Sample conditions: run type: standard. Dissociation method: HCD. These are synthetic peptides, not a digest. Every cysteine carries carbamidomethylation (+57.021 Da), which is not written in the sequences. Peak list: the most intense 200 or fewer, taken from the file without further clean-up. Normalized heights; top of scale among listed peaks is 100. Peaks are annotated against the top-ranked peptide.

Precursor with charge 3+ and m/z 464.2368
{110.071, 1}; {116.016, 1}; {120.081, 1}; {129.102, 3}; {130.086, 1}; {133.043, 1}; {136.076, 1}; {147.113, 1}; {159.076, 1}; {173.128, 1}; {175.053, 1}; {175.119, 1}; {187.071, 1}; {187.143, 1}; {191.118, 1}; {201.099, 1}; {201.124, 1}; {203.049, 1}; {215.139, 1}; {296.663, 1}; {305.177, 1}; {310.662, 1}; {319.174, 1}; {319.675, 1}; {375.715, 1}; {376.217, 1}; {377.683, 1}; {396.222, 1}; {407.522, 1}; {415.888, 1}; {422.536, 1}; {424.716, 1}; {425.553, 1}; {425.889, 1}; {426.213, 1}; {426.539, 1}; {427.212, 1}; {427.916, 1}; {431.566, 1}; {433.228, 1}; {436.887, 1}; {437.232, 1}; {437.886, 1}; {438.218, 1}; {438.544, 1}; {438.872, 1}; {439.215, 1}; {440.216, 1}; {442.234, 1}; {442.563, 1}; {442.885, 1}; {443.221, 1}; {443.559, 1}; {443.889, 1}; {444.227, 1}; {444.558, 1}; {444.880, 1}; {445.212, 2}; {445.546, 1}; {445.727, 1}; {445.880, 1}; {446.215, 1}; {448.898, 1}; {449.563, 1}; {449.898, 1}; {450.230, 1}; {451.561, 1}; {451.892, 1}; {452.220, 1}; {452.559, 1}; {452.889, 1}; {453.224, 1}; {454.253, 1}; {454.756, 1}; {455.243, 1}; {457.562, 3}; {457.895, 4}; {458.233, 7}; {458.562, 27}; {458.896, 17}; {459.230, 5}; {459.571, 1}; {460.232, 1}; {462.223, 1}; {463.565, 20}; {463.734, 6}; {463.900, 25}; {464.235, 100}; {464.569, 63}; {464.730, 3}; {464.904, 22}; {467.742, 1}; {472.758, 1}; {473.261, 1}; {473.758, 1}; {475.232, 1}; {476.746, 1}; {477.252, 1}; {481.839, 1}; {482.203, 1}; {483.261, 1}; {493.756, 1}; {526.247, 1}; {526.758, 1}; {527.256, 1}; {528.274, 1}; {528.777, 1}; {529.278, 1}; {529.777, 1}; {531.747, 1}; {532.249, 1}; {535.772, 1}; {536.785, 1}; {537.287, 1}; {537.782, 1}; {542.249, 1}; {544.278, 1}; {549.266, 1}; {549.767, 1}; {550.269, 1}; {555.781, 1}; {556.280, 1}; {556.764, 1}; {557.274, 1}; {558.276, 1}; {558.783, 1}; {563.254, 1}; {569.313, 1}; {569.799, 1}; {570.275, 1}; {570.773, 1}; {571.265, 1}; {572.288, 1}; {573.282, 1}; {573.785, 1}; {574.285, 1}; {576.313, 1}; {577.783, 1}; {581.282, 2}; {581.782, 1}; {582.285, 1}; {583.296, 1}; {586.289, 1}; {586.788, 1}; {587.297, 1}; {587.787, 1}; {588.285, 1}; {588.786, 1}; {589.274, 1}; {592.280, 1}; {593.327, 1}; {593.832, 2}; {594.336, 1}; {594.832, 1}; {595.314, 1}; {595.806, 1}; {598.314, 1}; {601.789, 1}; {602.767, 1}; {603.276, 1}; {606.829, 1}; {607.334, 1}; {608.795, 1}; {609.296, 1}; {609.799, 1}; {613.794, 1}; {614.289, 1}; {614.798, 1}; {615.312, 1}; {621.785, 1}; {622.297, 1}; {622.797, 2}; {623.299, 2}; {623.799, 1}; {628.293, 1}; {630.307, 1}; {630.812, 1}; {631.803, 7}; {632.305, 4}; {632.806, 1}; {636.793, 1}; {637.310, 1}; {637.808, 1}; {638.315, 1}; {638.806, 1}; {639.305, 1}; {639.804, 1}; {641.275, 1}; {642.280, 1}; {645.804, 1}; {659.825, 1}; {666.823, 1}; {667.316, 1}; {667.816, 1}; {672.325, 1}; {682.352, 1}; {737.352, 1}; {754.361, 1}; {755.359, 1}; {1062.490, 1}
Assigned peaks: 110.07 = imm H, 129.10 = y1-H2O, 130.09 = y1-NH3, 136.08 = imm Y, 147.11 = y1, 173.13 = internal TV-CO, 201.12 = internal TV, 310.66 = b6-NH3(2+), 319.17 = b6(2+), 319.68 = b6(2+)+i, 375.72 = b7(2+), 376.22 = b7(2+)+i, 377.68 = y6(2+), 424.72 = b8-NH3(2+), 433.23 = b8(2+), 439.22 = y3, 458.23 = precursor-H2O(3+), 458.56 = precursor-NH3(3+), 458.90 = precursor-NH3(3+)+i, 459.23 = precursor-NH3(3+)+2i, 464.24 = precursor(3+), 464.57 = precursor(3+)+i, 464.90 = precursor(3+)+2i, 467.74 = b9-H2O(2+), 476.75 = b9(2+), 477.25 = b9(2+)+i, 483.26 = b5-NH3, 526.25 = y4, 531.75 = y9(2+), 532.25 = y9(2+)+i, 549.27 = b10-H2O(2+), 549.77 = b10-H2O(2+)+i, 550.27 = b10-H2O(2+)+2i, 558.28 = b10(2+), 558.78 = b10(2+)+i, 581.28 = y10(2+), 581.78 = y10(2+)+i, 582.29 = y10(2+)+2i, 613.79 = b11-H2O(2+), 614.29 = b11-NH3(2+), 622.80 = b11(2+), 623.30 = b11(2+)+i, 623.80 = b11(2+)+2i, 631.80 = y11(2+), 632.31 = y11(2+)+i, 632.81 = y11(2+)+2i, 641.28 = y5, 642.28 = y5+i, 754.36 = y6, 755.36 = y6+i, 1062.49 = y9
Rank 1: KTVNGHLDSYEK [high]
Calculated monoisotopic mass: 1389.6888 Da; Mass error: -0.2 ppm; Order not shown by the fragments: N4-H6